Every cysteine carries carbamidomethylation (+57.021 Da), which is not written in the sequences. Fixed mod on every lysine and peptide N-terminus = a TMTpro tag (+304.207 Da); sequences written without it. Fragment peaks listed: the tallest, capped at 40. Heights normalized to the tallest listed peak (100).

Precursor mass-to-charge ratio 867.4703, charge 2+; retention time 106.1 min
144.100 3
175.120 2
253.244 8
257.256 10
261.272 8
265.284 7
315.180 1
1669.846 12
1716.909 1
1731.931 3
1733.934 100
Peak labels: y1 175.120, prec 1733.934
Best hit: EVEDQALALATNR
Confidence in the match: 0.60
Next best: none close
Observed mass: 1732.926 Da

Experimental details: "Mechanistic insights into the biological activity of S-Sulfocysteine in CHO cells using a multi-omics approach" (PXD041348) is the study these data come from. Organism: Cricetulus griseus. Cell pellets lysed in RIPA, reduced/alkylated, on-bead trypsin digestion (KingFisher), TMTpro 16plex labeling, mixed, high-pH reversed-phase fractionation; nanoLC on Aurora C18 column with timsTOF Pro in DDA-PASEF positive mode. The sample: run type: fraction series; strain: CHO-K1 GS; material: cells; extract: tryptic peptides, high pH reversed-phase fraction; fraction: fraction 1. Digestion enzyme: trypsin. Instrument | timsTOF Pro.